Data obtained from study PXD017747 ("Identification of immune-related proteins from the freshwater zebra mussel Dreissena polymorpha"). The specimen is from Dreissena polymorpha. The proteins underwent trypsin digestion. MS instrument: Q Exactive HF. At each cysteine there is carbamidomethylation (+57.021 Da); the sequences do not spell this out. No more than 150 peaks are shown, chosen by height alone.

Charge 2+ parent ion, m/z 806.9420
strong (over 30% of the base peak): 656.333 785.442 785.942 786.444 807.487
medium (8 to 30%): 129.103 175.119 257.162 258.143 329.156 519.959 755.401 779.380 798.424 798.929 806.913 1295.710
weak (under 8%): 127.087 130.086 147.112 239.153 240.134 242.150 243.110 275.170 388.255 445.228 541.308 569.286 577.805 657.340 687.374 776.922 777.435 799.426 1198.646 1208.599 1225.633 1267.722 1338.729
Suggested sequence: RGDIVDVK(+43.01)GNGAIQK
Estimated confidence: 0.90
Lower-ranked matches: nothing close
Modified residues: carbamylation on K8 | Theoretical neutral mass: 1611.8693 Da | Mass error: +0.1 ppm | Share of listed intensity explained: 45% | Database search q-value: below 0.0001 | Protein match: Large ribosomal subunit protein eL21 (DPMN_107316, A0A9D4QJP1) | Protein positions: 36-50 | Species: Dreissena polymorpha | Measured neutral mass: 1611.869 Da | Stretches of unproven order: R1-D3, I4-V5, G9-G11
Fragment matches:
147.112	y(1)
275.170	y(2)
388.255	y(3)
687.374	y(7)
329.156	b(3)
541.308	b(5)
656.333	b(6)
755.401	b(7)
577.805	b(11)++
1225.633	b(12)
1338.729	b(13)
129.103	y(1)-H2O
130.086	y(1)-NH3
257.162	y(2)-H2O
258.143	y(2)-NH3
569.286	b(11)-NH3++
1208.599	b(12)-NH3
798.424	parent-NH3++
242.150	internal IQ
243.110	internal NGA
657.340	b(6) iso1
798.929	parent-NH3++ iso1
799.426	parent-NH3++ iso2